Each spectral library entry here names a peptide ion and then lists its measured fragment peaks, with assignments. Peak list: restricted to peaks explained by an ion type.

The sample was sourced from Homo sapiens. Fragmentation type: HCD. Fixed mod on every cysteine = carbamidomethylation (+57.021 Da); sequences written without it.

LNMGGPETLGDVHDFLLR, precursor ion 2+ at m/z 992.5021
#1 175.12/37 y1
#2 227.10/16 internal PE
#3 228.13/59 b2
#4 288.20/16 y2
#5 328.15/10 internal PET
#6 401.29/15 y3
#7 548.36/43 y4
#8 663.38/25 y5
#9 756.40/42 y13 2+
#10 784.91/25 y14 2+
#11 800.44/38 y6
#12 813.42/25 y15 2+
#13 878.94/33 y16 2+
#14 899.51/38 y7
#15 984.00/18 prec-NH3 2+
#16 1014.54/17 y8
#17 1071.56/100 y9
#18 1184.65/44 y10
#19 1285.69/33 y11
#20 1511.79/29 y13
#21 1568.81/13 y14
#22 1625.83/18 y15
Assignment confidence: almost certain